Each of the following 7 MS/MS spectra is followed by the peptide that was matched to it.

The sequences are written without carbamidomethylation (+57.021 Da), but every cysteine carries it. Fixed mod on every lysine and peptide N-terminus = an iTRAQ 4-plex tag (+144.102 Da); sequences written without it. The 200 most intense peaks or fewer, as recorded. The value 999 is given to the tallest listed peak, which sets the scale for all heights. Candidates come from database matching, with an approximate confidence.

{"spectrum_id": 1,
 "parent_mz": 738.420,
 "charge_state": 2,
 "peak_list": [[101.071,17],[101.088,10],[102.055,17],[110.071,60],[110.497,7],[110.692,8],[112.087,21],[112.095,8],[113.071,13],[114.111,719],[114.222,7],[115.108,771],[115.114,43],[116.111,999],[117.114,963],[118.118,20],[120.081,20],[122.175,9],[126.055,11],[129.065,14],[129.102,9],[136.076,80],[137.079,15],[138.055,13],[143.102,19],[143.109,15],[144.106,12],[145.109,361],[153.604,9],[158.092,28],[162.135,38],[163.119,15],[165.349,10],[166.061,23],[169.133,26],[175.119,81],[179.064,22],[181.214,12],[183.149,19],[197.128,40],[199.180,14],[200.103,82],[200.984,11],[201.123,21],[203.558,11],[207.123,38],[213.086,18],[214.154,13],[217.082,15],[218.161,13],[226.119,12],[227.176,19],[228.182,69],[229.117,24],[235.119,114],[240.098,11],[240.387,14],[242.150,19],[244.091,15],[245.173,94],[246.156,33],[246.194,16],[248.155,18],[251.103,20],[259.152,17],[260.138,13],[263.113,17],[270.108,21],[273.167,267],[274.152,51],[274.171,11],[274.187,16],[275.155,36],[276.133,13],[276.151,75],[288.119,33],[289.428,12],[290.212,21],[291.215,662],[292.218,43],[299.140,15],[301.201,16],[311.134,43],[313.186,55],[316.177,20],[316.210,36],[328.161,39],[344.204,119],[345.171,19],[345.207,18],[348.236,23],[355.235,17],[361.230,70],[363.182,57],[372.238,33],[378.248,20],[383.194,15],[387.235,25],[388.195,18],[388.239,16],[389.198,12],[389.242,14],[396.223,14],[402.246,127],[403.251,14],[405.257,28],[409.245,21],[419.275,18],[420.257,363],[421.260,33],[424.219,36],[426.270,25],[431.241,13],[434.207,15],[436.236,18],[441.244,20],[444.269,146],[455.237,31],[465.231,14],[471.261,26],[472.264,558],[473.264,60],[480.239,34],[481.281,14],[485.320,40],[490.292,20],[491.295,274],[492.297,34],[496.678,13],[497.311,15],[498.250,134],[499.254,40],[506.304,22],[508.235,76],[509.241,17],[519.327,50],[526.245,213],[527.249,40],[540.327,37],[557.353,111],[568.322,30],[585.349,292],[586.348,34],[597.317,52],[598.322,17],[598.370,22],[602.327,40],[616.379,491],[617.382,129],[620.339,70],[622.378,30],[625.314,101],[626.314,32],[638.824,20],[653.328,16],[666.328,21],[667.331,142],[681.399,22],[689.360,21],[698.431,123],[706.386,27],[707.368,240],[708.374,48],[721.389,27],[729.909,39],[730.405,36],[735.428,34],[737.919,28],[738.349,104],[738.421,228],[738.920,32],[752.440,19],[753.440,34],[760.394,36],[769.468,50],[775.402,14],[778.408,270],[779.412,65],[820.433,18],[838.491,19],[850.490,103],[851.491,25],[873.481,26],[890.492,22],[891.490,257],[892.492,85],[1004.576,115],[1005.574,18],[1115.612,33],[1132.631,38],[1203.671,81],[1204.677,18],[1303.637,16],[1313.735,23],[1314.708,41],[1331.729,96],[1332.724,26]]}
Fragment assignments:
  101.07 imm Q
  102.06 imm E
  114.11 reporter
  115.11 reporter
  115.11 reporter
  116.11 reporter
  117.11 reporter
  118.12 reporter 13C
  145.11 cleaved tag
  199.18 internal IL-CO
  200.10 internal AQ
  214.15 internal QI-CO
  217.08 internal SE
  227.18 internal IL
  242.15 internal QI
  245.17 a1
  270.11 internal ASE-H2O
  273.17 b1
  274.17 b1 13C
  274.19 y1-NH3
  288.12 internal ASE
  291.22 y1
  292.22 y1 13C
  313.19 internal AQI
  316.21 a2
  344.20 b2
  345.21 b2 13C
  355.24 internal QIL
  402.25 y2-H2O
  403.25 y2-H2O 13C
  420.26 y2
  421.26 y2 13C
  426.27 internal AQIL
  444.27 a3
  455.24 b3-NH3
  472.26 b3
  473.26 b3 13C
  491.30 y3
  492.30 y3 13C
  557.35 a4
  568.32 b4-NH3
  585.35 b4
  586.35 b4 13C
  602.33 y4-H2O
  620.34 y4
  681.40 b5-NH3
  689.36 y5-H2O
  698.43 b5
  707.37 y5
  708.37 y5 13C
  729.91 precursor-NH3^2
  730.41 precursor-NH3^2 13C
  738.42 precursor^2
  738.92 precursor^2 13C
  752.44 b6-NH3
  760.39 y6-H2O
  769.47 b6
  778.41 y6
  779.41 y6 13C
  838.49 b7-H2O
  873.48 y7-H2O
  891.49 y7
  892.49 y7 13C
  1004.58 y8
  1005.57 y8 13C
  1115.61 y9-NH3
  1132.63 y9
  1203.67 y10
  1204.68 y10 13C
Possible identities: {"QAQILASEAEK": 0.99}
Chemical formula: C58[13C]6H110N16[15N]2O21
Monoisotopic mass: 1474.8235 Da

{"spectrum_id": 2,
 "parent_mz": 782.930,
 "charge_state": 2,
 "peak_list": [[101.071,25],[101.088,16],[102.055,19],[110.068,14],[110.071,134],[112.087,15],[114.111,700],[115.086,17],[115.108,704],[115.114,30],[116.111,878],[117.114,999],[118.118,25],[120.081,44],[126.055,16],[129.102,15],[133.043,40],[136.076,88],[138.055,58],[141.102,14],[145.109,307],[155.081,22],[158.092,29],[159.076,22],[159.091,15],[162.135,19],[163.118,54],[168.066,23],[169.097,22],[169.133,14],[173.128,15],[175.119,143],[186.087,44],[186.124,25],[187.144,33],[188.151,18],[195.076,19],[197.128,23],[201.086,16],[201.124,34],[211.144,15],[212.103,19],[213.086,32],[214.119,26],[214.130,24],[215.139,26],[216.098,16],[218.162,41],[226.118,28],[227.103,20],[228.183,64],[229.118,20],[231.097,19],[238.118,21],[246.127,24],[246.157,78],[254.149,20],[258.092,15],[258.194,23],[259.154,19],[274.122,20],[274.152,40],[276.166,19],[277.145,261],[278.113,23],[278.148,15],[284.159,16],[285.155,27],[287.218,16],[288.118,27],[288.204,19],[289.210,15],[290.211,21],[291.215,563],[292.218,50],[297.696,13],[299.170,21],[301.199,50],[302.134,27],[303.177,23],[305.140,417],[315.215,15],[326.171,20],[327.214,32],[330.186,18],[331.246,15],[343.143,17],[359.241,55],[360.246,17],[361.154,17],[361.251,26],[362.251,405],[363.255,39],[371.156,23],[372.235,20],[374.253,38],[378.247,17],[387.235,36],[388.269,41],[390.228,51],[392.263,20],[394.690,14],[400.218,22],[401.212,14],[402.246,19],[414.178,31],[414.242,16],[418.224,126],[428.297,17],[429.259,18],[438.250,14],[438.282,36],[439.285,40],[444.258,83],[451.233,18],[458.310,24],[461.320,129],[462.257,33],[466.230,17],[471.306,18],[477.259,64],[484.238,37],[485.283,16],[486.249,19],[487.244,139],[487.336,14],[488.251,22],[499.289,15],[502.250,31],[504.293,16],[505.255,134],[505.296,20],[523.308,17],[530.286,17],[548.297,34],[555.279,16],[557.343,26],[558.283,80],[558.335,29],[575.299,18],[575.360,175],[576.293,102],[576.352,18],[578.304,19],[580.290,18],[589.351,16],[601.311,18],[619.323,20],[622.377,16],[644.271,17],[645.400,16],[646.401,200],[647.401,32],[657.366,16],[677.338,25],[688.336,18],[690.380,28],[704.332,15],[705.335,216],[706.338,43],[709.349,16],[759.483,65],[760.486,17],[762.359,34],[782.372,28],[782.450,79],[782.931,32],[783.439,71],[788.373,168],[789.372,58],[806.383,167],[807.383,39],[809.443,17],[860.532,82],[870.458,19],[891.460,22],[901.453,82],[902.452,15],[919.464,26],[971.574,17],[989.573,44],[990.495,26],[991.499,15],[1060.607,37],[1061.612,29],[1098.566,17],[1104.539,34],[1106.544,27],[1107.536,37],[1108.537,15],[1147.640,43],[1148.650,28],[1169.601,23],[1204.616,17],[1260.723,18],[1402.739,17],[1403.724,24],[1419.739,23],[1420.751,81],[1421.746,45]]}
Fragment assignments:
  102.06 imm E
  114.11 reporter
  115.11 reporter
  115.11 reporter
  116.11 reporter
  117.11 reporter
  118.12 reporter 13C
  133.04 imm C(cam)
  145.11 cleaved tag
  158.09 internal AN-CO
  159.08 internal SA
  173.13 internal LS-CO
  186.09 internal AN
  186.12 internal NV-CO
  187.14 internal TI-CO
  197.13 internal TI-H2O
  201.09 internal AE
  201.12 internal LS
  213.09 internal ET-H2O
  214.12 internal NV
  215.14 internal TI
  231.10 internal ET
  277.15 a1
  278.15 a1 13C
  285.16 internal ANV
  288.12 internal SAE
  291.22 y1
  292.22 y1 13C
  299.17 internal IAN
  302.13 internal AET
  305.14 b1
  362.25 y2
  363.26 y2 13C
  390.23 a2
  400.22 b2-H2O
  418.22 b2
  461.32 y3
  477.26 a3
  487.24 b3-H2O
  488.25 b3-H2O 13C
  505.26 b3
  548.30 a4
  558.28 b4-H2O
  558.34 y4-NH3
  575.36 y4
  576.29 b4
  646.40 y5
  647.40 y5 13C
  677.34 a5
  705.34 b5
  706.34 b5 13C
  759.48 y6
  760.49 y6 13C
  782.93 precursor^2
  788.37 b6-H2O
  789.37 b6-H2O 13C
  806.38 b6
  807.38 b6 13C
  860.53 y7
  901.45 b7-H2O
  902.45 b7-H2O 13C
  919.46 b7
  989.57 y8
  990.50 b8
  991.50 b8 13C
  1060.61 y9
  1061.61 y9 13C
  1104.54 b9
  1147.64 y10
  1148.65 y10 13C
  1260.72 y11
Possible identities: {"CLSAETIANVAK": 0.99}
Chemical formula: C61[13C]6H117N17[15N]2O21S
Monoisotopic mass: 1563.8534 Da

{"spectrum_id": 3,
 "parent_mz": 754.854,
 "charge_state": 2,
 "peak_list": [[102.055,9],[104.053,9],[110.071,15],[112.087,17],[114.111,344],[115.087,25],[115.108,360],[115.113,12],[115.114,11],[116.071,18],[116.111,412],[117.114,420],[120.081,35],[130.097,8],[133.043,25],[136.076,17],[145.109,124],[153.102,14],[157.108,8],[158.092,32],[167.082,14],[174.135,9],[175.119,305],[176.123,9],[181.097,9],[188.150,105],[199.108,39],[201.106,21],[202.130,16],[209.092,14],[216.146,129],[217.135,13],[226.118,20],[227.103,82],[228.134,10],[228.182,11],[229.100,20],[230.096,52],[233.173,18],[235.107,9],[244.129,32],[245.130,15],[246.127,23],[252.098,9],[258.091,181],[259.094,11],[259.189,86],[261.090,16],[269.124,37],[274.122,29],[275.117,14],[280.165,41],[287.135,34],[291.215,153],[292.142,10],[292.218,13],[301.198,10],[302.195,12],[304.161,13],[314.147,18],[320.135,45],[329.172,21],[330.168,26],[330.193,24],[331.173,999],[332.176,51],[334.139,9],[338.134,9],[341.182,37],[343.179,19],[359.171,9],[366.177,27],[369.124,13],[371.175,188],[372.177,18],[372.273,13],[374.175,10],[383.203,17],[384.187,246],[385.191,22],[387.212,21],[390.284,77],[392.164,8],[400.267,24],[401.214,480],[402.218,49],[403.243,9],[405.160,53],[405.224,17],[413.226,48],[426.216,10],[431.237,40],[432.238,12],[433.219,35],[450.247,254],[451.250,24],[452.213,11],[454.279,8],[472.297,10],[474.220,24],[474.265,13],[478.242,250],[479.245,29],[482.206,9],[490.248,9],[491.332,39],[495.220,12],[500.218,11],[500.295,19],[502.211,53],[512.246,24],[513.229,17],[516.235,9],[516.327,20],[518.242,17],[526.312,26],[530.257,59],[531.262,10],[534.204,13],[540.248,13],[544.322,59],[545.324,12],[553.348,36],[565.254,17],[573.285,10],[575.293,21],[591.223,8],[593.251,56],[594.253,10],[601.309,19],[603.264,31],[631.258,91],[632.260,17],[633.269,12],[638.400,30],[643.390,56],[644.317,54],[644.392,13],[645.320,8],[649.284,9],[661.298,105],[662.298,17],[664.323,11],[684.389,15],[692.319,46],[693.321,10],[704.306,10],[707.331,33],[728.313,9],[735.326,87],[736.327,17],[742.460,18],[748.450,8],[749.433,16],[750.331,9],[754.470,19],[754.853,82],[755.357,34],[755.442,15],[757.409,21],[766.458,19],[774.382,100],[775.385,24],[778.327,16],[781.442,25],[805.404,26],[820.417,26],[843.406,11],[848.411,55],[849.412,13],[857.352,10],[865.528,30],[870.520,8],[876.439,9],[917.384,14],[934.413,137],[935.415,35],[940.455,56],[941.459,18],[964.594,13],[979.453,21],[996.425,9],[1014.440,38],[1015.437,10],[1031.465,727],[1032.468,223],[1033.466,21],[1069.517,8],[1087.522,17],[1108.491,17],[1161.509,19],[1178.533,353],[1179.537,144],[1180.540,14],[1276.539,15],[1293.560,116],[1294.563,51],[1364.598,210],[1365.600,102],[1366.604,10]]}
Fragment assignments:
  102.06 imm E
  104.05 imm M
  112.09 imm R-NH3
  114.11 reporter
  115.11 reporter
  115.11 reporter
  115.11 reporter
  116.11 reporter
  117.11 reporter
  120.08 imm F
  133.04 imm C(cam)
  145.11 cleaved tag
  157.11 y1-H2O
  158.09 y1-NH3
  175.12 y1
  176.12 y1 13C
  188.15 a1
  199.11 internal EP-CO
  209.09 internal EP-H2O
  216.15 b1
  217.14 internal FP-CO
  227.10 internal EP
  230.10 internal PC-CO
  245.13 internal FP
  246.13 internal CL-CO
  258.09 internal PC
  259.09 internal PC 13C
  261.09 internal ME
  274.12 internal CL
  287.14 y2-NH3
  304.16 y2
  331.17 b2
  332.18 b2 13C
  371.18 internal PCL
  372.18 internal PCL 13C
  374.18 internal LME
  383.20 y3-H2O
  384.19 y3-NH3
  385.19 y3-NH3 13C
  401.21 y3
  402.22 y3 13C
  405.16 internal FPC
  450.25 a3
  451.25 a3 13C
  478.24 b3
  479.25 b3 13C
  512.25 y4-H2O
  513.23 y4-NH3
  516.24 y8^2
  518.24 internal FPCL
  530.26 y4
  531.26 y4 13C
  534.20 internal CLME
  575.29 b4
  631.26 internal PCLME
  632.26 internal PCLME 13C
  633.27 internal PCLME 13C2
  661.30 y5
  662.30 y5 13C
  707.33 a5
  728.31 internal PCLMEP
  735.33 b5
  736.33 b5 13C
  754.85 precursor^2
  755.36 precursor^2 13C
  774.38 y6
  775.39 y6 13C
  820.42 a6
  848.41 b6
  849.41 b6 13C
  917.38 y7-NH3
  934.41 y7
  935.42 y7 13C
  979.45 b7
  1014.44 y8-NH3
  1015.44 y8-NH3 13C
  1031.47 y8
  1032.47 y8 13C
  1033.47 y8 13C2
  1108.49 b8
  1161.51 y9-NH3
  1178.53 y9
  1179.54 y9 13C
  1180.54 y9 13C2
  1276.54 y10-NH3
  1293.56 y10
  1294.56 y10 13C
Possible identities: {"ADFPCLMEPER": 0.99}
Chemical formula: C62[13C]3H101N16[15N]O20S2
Monoisotopic mass: 1507.6921 Da

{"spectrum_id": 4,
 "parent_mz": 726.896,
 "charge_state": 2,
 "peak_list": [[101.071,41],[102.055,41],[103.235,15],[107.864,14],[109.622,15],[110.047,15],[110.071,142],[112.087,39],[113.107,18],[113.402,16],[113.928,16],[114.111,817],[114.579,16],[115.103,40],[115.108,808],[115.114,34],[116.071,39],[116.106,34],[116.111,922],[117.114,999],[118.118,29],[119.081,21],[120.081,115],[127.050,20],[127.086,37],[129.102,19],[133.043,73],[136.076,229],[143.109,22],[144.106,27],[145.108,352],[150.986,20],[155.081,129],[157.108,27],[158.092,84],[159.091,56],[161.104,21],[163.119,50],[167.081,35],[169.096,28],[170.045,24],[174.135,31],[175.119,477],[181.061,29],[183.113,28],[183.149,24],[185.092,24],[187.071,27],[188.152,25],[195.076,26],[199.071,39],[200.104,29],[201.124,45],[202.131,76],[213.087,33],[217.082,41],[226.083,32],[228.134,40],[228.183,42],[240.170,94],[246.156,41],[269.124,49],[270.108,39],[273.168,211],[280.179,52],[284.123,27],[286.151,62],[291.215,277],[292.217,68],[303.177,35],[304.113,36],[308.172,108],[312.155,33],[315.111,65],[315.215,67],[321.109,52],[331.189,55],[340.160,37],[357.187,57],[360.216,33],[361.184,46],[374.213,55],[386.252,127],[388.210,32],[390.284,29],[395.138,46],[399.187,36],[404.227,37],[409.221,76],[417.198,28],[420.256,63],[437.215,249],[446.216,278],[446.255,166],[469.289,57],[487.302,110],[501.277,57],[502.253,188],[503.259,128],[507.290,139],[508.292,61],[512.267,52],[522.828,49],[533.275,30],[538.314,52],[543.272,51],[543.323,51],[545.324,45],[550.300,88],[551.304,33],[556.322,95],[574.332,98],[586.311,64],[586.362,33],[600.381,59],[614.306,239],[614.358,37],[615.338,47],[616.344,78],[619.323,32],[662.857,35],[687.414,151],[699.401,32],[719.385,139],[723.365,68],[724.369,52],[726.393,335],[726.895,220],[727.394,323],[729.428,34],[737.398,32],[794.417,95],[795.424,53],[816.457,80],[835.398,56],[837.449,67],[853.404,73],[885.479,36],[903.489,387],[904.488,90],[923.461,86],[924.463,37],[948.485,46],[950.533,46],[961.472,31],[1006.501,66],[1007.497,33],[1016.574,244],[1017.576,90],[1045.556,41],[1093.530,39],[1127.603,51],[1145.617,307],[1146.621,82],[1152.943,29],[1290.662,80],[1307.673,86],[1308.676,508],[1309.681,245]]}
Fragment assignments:
  101.07 imm Q
  102.06 imm E
  112.09 imm R-NH3
  114.11 reporter
  115.10 reporter
  115.11 reporter
  115.11 reporter
  116.11 reporter
  116.11 reporter
  117.11 reporter
  118.12 reporter 13C
  136.08 imm Y
  145.11 cleaved tag
  157.11 y1-H2O
  158.09 y1-NH3
  175.12 y1
  280.18 a1
  286.15 y2-NH3
  303.18 y2
  304.11 internal SES
  308.17 b1
  357.19 y3-NH3
  374.21 y3
  409.22 a2
  417.20 internal ISES
  437.22 b2
  469.29 y4-H2O
  487.30 y4
  550.30 b3
  551.30 b3 13C
  600.38 y5
  619.32 b4-H2O
  687.41 y6
  726.90 precursor^2
  727.39 precursor^2 13C
  816.46 y7
  835.40 b6-H2O
  853.40 b6
  885.48 y8-H2O
  903.49 y8
  904.49 y8 13C
  948.49 b7-H2O
  1016.57 y9
  1017.58 y9 13C
  1127.60 y10-H2O
  1145.62 y10
  1146.62 y10 13C
Possible identities: {"YEISESLLAQR": 0.99}
Chemical formula: C61[13C]3H105N16[15N]O21
Monoisotopic mass: 1451.7742 Da

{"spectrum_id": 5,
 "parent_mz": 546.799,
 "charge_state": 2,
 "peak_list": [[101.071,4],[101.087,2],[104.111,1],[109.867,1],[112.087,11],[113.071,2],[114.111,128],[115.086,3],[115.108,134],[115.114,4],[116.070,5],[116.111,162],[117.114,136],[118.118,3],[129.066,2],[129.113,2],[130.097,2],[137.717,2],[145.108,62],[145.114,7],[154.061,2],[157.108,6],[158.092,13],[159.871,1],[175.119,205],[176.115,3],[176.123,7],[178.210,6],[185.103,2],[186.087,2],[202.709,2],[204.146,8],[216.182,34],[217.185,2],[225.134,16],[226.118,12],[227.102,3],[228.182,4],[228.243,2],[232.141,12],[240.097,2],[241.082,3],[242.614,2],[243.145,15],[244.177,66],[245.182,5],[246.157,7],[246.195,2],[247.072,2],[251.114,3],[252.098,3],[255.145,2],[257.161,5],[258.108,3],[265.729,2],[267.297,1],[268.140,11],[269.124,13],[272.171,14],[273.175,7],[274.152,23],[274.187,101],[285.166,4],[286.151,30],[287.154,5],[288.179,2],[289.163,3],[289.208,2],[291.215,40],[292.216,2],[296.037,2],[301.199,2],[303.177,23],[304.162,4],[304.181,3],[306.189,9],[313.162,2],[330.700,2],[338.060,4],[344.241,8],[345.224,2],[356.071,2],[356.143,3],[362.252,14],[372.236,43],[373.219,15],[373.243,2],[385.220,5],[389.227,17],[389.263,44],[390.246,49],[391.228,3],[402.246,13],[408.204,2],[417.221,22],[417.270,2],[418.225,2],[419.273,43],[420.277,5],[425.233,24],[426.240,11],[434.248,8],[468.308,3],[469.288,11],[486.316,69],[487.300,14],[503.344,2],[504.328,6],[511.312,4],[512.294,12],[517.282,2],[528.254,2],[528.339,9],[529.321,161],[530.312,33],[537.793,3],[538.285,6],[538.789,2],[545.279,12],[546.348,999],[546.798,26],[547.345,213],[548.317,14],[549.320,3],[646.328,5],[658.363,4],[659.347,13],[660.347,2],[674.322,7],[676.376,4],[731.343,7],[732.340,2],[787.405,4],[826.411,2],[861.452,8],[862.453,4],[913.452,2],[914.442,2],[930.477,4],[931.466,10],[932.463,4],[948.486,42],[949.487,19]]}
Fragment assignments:
  101.07 imm Q
  114.11 reporter
  115.11 reporter
  115.11 reporter
  116.11 reporter
  117.11 reporter
  118.12 reporter 13C
  145.11 cleaved tag
  204.15 a1
  232.14 b1
  240.10 internal EGA-H2O
  258.11 internal EGA
  274.19 y1-NH3
  289.16 b2
  291.22 y1
  292.22 y1 13C
  344.24 y2-H2O
  345.22 y2-NH3
  362.25 y2
  389.23 a3
  402.25 y3-NH3
  417.22 b3
  418.23 b3 13C
  419.27 y3
  420.28 y3 13C
  528.25 b4-NH3
  537.79 precursor-H2O^2
  538.29 precursor-NH3^2
  538.79 precursor-NH3^2 13C
  546.80 precursor^2
  646.33 a5
  658.36 y5-H2O
  659.35 y5-NH3
  660.35 y5-NH3 13C
  674.32 b5
  676.38 y5
  731.34 b6
  732.34 b6 13C
  787.41 y6-NH3
  861.45 y7
  862.45 y7 13C
Possible identities: {"SGQQEGAK": 0.99}
Chemical formula: C39[13C]6H77N13[15N]2O16
Monoisotopic mass: 1091.5815 Da

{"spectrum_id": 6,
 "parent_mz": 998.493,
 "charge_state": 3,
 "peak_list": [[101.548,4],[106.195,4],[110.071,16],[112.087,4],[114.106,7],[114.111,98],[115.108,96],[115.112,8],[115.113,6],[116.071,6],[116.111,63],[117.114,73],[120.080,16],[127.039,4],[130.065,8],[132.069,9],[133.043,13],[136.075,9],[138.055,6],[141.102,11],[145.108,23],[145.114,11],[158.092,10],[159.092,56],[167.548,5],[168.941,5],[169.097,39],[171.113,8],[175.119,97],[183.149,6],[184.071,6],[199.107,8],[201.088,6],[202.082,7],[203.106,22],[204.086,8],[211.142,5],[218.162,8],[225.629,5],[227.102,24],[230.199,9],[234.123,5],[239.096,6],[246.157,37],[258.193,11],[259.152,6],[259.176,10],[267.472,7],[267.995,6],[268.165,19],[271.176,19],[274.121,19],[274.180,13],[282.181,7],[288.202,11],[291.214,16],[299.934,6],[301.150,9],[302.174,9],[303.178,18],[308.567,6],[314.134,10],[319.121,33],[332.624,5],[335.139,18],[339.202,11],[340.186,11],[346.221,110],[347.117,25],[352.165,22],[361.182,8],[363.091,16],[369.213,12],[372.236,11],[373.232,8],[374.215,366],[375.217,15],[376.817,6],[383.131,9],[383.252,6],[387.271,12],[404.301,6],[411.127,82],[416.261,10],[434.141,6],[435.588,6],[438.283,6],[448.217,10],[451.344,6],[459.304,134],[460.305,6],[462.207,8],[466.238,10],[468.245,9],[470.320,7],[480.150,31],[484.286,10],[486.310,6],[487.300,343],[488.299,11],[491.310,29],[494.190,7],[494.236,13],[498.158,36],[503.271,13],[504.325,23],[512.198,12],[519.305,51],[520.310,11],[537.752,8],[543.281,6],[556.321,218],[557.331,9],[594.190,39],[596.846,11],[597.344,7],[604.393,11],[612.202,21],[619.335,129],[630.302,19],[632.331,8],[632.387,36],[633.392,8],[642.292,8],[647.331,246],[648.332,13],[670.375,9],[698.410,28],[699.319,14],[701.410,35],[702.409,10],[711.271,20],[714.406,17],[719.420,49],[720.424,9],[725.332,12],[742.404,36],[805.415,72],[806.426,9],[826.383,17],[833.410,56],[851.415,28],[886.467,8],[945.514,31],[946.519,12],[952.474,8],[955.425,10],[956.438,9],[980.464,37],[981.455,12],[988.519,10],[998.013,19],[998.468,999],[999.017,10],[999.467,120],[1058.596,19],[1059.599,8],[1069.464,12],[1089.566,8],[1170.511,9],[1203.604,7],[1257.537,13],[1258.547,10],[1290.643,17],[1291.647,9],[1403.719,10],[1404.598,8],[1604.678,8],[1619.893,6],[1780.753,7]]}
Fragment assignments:
  110.07 imm H
  112.09 imm R-NH3
  114.11 reporter
  114.11 reporter
  115.11 reporter
  115.11 reporter
  115.11 reporter
  116.11 reporter
  117.11 reporter
  120.08 imm F
  145.11 cleaved tag
  158.09 y1-NH3
  175.12 y1
  230.20 a1
  258.19 b1
  361.18 y3
  372.24 b2
  448.22 y4
  491.31 a3
  519.31 b3
  520.31 b3 13C
  604.39 a4
  632.39 b4
  633.39 b4 13C
  642.29 y6
  701.41 b5-H2O
  702.41 b5-H2O 13C
  719.42 b5
  720.42 b5 13C
  725.33 y7-CH4SO
  826.38 y8-CH4SO
  945.51 b7
  946.52 b7 13C
  955.43 y9-CH4SO
  1058.60 b8
  1059.60 b8 13C
  1069.46 y10-CH4SO
  1170.51 y11-CH4SO
  1257.54 y12-CH4SO
  1258.55 y12-CH4SO 13C
Possible identities: {"LNFLSPELPAVAEFSTNETM[+15.9949]GHSADR": 0.90}
Chemical formula: C127[13C]3H201N34[15N]O44S
Monoisotopic mass: 2992.4358 Da

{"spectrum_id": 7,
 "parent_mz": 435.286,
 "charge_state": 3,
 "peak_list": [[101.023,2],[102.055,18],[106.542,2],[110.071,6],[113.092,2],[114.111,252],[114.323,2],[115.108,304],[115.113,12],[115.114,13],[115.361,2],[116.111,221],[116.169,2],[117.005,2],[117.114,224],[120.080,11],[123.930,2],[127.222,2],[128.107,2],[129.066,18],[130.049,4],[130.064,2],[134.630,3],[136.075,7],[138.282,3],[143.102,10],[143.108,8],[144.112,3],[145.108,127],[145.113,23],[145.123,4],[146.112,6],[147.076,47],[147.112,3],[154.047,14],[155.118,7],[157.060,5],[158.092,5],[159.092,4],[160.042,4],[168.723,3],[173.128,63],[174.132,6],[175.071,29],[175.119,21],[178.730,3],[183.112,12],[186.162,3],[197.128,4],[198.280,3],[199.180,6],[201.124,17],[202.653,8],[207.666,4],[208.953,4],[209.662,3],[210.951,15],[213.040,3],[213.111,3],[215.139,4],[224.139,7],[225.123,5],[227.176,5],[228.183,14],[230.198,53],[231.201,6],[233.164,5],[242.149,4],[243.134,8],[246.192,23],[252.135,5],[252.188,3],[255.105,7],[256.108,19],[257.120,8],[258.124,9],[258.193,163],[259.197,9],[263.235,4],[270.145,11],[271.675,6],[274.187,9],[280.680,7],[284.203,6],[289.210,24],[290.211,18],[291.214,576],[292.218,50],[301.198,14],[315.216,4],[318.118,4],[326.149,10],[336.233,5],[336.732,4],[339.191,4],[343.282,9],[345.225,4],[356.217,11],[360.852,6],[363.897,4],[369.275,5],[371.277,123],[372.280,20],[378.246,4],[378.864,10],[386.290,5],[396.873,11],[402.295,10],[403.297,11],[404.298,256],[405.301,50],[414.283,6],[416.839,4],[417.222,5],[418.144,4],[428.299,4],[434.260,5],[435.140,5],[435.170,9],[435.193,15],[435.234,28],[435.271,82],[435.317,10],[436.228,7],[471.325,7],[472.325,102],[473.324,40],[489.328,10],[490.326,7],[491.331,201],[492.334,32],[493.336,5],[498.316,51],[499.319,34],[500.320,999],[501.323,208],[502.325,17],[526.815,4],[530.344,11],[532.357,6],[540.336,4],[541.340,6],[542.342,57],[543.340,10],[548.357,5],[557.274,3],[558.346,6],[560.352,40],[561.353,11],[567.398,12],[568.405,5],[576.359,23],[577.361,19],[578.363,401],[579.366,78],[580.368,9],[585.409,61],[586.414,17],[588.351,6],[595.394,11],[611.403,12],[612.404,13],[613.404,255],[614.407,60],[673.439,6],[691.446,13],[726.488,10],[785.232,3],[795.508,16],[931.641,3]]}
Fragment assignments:
  102.06 imm E
  114.11 reporter
  115.11 reporter
  115.11 reporter
  115.11 reporter
  116.11 reporter
  117.11 reporter
  145.11 cleaved tag
  146.11 cleaved tag 13C
  147.08 internal SS-CO
  157.06 internal SS-H2O
  173.13 internal IS-CO
  174.13 internal IS-CO 13C
  175.07 internal SS
  183.11 internal IS-H2O
  199.18 internal II-CO
  201.12 internal IS
  202.65 y2^2
  215.14 internal LE-CO
  225.12 internal LE-H2O
  227.18 internal II
  230.20 a1
  231.20 a1 13C
  243.13 internal LE
  258.19 b1
  259.20 b1 13C
  274.19 y1-NH3
  280.68 y4-H2O^2
  291.21 y1
  292.22 y1 13C
  343.28 a2
  356.22 internal LEI
  371.28 b2
  372.28 b2 13C
  386.29 y2-H2O
  404.30 y2
  405.30 y2 13C
  472.33 a3
  473.32 a3 13C
  491.33 y3
  492.33 y3 13C
  493.34 y3 13C2
  500.32 b3
  501.32 b3 13C
  502.33 b3 13C2
  560.35 y4-H2O
  561.35 y4-H2O 13C
  578.36 y4
  579.37 y4 13C
  580.37 y4 13C2
  585.41 a4
  586.41 a4 13C
  595.39 b4-H2O
  613.40 b4
  614.41 b4 13C
  673.44 y5-H2O
  691.45 y5
  726.49 b5
  795.51 b6-H2O
Possible identities: {"ILEIISSLK": 0.99}
Chemical formula: C55[13C]6H110N12[15N]2O16
Monoisotopic mass: 1302.8366 Da

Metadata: Sample origin: Mus musculus. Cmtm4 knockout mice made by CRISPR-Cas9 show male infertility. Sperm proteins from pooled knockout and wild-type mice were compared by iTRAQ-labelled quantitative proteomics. Recorded for this sample: material: sperm; itraq mix: Cmtm4 knockout and wild type. Proteolytic enzyme: trypsin. Analysis was carried out on Q Exactive.